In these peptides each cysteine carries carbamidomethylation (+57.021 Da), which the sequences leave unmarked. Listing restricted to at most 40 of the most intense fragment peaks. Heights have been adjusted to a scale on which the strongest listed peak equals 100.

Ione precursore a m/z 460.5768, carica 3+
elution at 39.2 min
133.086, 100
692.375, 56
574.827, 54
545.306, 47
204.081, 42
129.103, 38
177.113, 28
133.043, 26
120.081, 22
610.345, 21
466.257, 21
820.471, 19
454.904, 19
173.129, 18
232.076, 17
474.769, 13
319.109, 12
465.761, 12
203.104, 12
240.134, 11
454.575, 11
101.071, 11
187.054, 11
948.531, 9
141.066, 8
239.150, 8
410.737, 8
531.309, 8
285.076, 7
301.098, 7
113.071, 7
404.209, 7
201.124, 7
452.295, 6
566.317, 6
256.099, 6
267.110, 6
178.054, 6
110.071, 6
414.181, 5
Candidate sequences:
1. CASIQKFGERAL (high)
PTMs: only the fixed ones | Chemical formula: C59H98N18O18S | Calculated monoisotopic mass: 1378.7027 Da | Mass error: +4.2 ppm | Explained intensity: 64% | Backbone bonds with an ion: 7 of 11 | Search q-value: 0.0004 | From protein: Albumin (ALB, P02769) | Organism: Bos taurus | Observed mass: 1378.709 Da
Matched peaks: {"101.07": "immonium Q", "120.08": "immonium F", "133.04": "a1", "173.13": "internal SI-CO", "201.12": "internal SI", "204.08": "a2", "232.08": "b2", "301.10": "b3-H2O", "319.11": "b3", "410.74": "y7++", "414.18": "b4-H2O", "454.58": "precursor-H2O+++", "454.90": "precursor-NH3+++", "465.76": "y8-H2O++", "466.26": "y8-NH3++", "474.77": "y8++", "531.31": "y9++", "545.31": "y5", "566.32": "y10-NH3++", "574.83": "y10++", "610.35": "y11++", "692.38": "y6", "820.47": "y7", "948.53": "y8"}

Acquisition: Sample source (organism): Homo sapiens. Sample details: genotype: wild type. Digestion enzyme: none used. Tandem mass spectra were obtained on Orbitrap Exploris 480.